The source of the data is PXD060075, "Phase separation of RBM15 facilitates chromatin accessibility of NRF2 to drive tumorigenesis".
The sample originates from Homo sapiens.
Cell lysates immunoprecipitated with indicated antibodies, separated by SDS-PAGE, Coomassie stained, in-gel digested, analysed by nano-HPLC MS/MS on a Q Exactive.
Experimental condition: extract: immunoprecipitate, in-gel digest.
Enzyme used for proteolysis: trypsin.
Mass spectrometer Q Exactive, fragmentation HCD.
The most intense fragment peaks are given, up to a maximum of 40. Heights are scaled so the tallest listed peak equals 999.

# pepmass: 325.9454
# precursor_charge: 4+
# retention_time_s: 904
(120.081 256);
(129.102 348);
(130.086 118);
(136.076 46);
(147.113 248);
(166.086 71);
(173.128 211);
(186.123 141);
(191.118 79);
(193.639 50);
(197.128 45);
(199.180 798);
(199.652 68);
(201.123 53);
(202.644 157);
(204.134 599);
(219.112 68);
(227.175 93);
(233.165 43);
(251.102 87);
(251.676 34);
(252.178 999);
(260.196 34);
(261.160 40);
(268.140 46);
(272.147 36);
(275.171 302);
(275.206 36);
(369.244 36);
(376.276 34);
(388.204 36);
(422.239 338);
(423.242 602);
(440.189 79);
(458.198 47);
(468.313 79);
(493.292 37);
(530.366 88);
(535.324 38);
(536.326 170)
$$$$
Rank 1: ERN(deam)GLSLAALKK - uncertain, 40%
Observed mass: 1299.752 Da
Identified fragments: [(147.113, "y1"), (275.206, "y2"), (530.366, "y5"), (458.198, "b4"), (129.102, "y1-H2O"), (130.086, "y1-NH3"), (268.140, "b2-H2O"), (440.189, "b4-H2O")]